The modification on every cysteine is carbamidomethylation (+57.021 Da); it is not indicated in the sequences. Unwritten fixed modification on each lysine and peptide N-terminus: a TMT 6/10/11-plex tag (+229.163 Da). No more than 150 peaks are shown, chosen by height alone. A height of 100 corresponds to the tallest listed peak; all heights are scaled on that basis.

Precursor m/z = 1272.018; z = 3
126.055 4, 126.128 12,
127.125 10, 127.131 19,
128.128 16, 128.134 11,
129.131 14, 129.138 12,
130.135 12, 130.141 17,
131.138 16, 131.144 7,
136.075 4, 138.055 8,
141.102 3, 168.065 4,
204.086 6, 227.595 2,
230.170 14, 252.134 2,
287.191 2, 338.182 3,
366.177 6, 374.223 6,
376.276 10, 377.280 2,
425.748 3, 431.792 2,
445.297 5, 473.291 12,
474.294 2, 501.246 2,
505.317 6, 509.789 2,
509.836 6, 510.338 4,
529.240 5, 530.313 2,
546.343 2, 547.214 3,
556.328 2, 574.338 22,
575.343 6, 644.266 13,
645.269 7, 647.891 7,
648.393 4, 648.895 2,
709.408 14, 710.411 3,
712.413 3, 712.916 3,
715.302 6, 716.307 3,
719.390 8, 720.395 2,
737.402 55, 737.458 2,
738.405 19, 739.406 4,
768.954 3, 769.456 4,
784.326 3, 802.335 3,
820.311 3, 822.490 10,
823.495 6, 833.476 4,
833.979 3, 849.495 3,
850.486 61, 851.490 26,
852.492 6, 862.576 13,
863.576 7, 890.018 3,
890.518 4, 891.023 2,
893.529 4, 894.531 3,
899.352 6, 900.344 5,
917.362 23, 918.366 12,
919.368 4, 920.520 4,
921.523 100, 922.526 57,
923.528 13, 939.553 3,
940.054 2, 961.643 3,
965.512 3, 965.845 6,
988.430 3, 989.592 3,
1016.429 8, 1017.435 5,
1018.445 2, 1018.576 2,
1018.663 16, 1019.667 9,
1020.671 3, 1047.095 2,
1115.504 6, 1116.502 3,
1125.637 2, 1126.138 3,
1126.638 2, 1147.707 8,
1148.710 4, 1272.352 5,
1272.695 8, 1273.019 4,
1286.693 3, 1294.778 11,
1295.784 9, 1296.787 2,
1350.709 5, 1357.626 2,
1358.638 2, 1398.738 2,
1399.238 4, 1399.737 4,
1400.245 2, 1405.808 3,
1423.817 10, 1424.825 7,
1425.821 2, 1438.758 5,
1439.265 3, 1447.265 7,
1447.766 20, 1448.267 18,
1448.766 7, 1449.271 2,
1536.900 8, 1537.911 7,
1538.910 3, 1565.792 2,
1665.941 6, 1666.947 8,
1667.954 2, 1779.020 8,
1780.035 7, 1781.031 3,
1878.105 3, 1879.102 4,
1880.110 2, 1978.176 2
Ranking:
1) GSVTYIAPPGNYDASDVVLELEFEGVKEK - firm, 99%
Modifications: only the fixed ones
Molecular formula: C165[13C]12H276N35[15N]3O54
Calculated mass: 3813.0333 Da
Explained intensity: 84%
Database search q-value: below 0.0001
Organism: Mus musculus
Neutral mass: 3813.032 Da
Order taken from the database: P9-N11, Y12-D13, A14-V17
Fragment ions: 126.128: reporter; 127.125: reporter; 127.131: reporter; 128.128: reporter; 128.134: reporter; 129.131: reporter; 129.138: reporter; 130.135: reporter; 130.141: reporter; 131.138: reporter; 131.144: reporter; 136.075: Y immonium; 230.170: whole tag; 252.134: int(PPG); 287.191: b1; 366.177: int(PPGN); 374.223: b2; 376.276: y1; 377.280: y1 13C; 431.792: y3^2+; 445.297: a3; 473.291: b3; 474.294: b3 13C; 505.317: y2; 509.836: y5^2+; 510.338: y5^2+ 13C; 529.240: int(PPGNY); 546.343: a4; 547.214: int(PGNYD); 556.328: b4-H2O; 574.338: b4; 575.343: b4 13C; 644.266: int(PPGNYD); 645.269: int(PPGNYD) 13C; 647.891: y7^2+; 648.393: y7^2+ 13C; 648.895: y7^2+ 13C2; 709.408: a5; 710.411: a5 13C; 712.413: y8^2+; 712.916: y8^2+ 13C; 719.390: b5-H2O; 720.395: b5-H2O 13C; 737.402: b5; 738.405: b5 13C; 739.406: b5 13C2; 768.954: y9^2+; 769.456: y9^2+ 13C; 822.490: a6; 823.495: a6 13C; 833.476: y10^2+; 833.979: y10^2+ 13C; 850.486: b6; 851.490: b6 13C; 852.492: b6 13C2; 862.576: y3; 863.576: y3 13C; 890.018: y11^2+; 890.518: y11^2+ 13C; 891.023: y11^2+ 13C2; 893.529: a7; 894.531: a7 13C; 921.523: b7; 922.526: b7 13C; 923.528: b7 13C2; 939.553: y12^2+; 940.054: y12^2+ 13C; 961.643: y4; 1018.576: b8; 1018.663: y5; 1019.667: y5 13C; 1020.671: y5 13C2; 1125.637: y16^2+; 1126.138: y16^2+ 13C; 1126.638: y16^2+ 13C2; 1147.707: y6; 1148.710: y6 13C; 1286.693: b11; 1294.778: y7; 1295.784: y7 13C; 1296.787: y7 13C2; 1398.738: y21^2+; 1399.238: y21^2+ 13C; 1399.737: y21^2+ 13C2; 1400.245: y21^2+ 13C3; 1405.808: y8-H2O; 1423.817: y8; 1424.825: y8 13C; 1425.821: y8 13C2; 1438.758: y22-NH3^2+; 1439.265: y22-NH3^2+ 13C; 1447.265: y22^2+; 1447.766: y22^2+ 13C; 1448.267: y22^2+ 13C2; 1448.766: y22^2+ 13C3; 1536.900: y9; 1537.911: y9 13C; 1538.910: y9 13C2; 1665.941: y10; 1666.947: y10 13C; 1667.954: y10 13C2; 1779.020: y11; 1780.035: y11 13C; 1781.031: y11 13C2; 1878.105: y12; 1879.102: y12 13C; 1880.110: y12 13C2

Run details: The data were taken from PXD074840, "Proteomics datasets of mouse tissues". The sample was sourced from Mus musculus. The sample: strain: C57BL/6N; sex: male and female mixed in TMT set. Proteins were digested with trypsin. Acquisition: HCD on Orbitrap Exploris 240.